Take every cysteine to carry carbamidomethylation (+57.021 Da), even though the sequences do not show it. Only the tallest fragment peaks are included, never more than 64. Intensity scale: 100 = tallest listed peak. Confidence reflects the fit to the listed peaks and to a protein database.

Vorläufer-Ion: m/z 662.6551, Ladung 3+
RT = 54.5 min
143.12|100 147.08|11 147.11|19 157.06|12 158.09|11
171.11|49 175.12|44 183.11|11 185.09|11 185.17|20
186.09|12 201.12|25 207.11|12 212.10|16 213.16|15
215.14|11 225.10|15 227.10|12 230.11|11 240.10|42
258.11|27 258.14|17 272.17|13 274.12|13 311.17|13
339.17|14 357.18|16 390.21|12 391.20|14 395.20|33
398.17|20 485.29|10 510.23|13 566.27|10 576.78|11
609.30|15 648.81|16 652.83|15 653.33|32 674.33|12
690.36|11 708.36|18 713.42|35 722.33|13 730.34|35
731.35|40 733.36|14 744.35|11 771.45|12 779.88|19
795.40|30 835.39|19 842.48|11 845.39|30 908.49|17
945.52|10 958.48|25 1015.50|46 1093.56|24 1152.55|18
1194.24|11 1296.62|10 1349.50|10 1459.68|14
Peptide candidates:
- AVEQVYGSHGLNGPECLR: confident, 99%
PTMs: only the fixed ones; Chemical formula: C84H132N26O28S; Explained intensity: 55%; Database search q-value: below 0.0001; Protein's organism: Dicentrarchus labrax; Residues whose order the peaks leave open: A1-V2, E3-Q4, G7-S8, P14-L17
What each peak is:
m/z 143.12: a2
m/z 158.09: y1-NH3
m/z 171.11: b2
m/z 175.12: y1
m/z 225.10: internal SH
m/z 227.10: internal PE
m/z 230.11: internal EQ-CO
m/z 240.10: internal EQ-H2O
m/z 258.11: internal EQ
m/z 274.12: internal CL
m/z 357.18: y6-H2O 2+
m/z 391.20: internal QVY
m/z 395.20: internal SHGL
m/z 398.17: internal NGPE
m/z 576.78: y10 2+
m/z 648.81: y12 2+
m/z 674.33: y5
m/z 730.34: y13 2+
m/z 731.35: y6
m/z 779.88: y14 2+
m/z 835.39: y15-NH3 2+
m/z 845.39: y7
m/z 958.48: y8
m/z 1015.50: y9
m/z 1152.55: y10
m/z 1296.62: y12
m/z 1459.68: y13

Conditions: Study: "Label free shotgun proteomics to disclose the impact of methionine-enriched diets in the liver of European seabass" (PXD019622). The specimen is from Dicentrarchus labrax. Sample conditions: material: liver; time: 85 days of feeding. The enzyme used for digestion was trypsin. Which instrument? Q Exactive.